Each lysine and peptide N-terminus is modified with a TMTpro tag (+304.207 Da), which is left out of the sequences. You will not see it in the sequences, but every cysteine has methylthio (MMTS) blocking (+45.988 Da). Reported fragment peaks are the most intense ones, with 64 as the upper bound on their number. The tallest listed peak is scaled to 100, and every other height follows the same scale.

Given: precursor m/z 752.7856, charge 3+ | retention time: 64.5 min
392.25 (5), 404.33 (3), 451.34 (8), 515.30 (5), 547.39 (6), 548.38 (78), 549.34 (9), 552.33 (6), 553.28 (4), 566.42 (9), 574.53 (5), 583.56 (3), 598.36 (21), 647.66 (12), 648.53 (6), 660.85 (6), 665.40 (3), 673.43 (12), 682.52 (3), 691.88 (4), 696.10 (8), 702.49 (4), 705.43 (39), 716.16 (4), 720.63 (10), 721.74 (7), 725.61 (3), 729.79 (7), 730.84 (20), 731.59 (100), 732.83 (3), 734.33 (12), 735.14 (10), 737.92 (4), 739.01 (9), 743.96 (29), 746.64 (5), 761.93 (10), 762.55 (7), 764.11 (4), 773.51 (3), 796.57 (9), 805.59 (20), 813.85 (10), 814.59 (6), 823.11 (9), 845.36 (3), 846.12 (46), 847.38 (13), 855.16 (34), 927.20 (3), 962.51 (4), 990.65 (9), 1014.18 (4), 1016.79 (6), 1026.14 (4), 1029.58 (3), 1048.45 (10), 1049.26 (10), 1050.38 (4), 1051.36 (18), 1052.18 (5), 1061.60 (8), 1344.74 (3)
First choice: VKM[Oxidation]PDVDISVPK 0.99
Chemical formula: C83[13C]21H177N17[15N]6O28S | Theoretical neutral mass: 2255.3381 Da | Matched intensity: 44% | From protein: Neuroblast differentiation-associated protein AHNAK (AHNAK, Q09666) | Location: 5143-5154 | Protein's organism: Homo sapiens | Observed mass: 2255.335 Da | Order not shown by the fragments: K2-D5
Matched peaks:
* 451.34 = y1
* 548.38 = y2
* 734.33 = y4
* 847.38 = y5
* 962.51 = y6
* 1061.60 = y7
* 927.20 = y11^2
* 404.33 = b1
* 598.36 = b5^2
* 705.43 = b7^2
* 761.93 = b8^2
* 805.59 = b9^2
* 855.16 = b10^2
* 796.57 = b9-H2O^2
* 846.12 = b10-H2O^2
* 647.66 = b6^2 or y3
* 549.34 = y2+i

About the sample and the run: Organism(s): Homo sapiens. The study used BioID proximity labelling to identify proteins near the receptor tyrosine kinase ALK in neuroblastoma cells. Cells expressing inducible ALK-BirA* fusions were stimulated with ALKAL ligands with or without the ALK inhibitor lorlatinib. Biotinylated proteins were pulled down and quantified by TMT multiplexing. Recorded for this sample: strain: neuroblastoma cell line expressing inducible ALK-BirA*; material: cells; extract: streptavidin pull-down of biotinylated proteins. Proteolysis was carried out with trypsin. MS2 spectra: CID, acquired on Orbitrap Fusion Lumos. Low-resolution MS/MS; allow 0.5 m/z on fragment masses.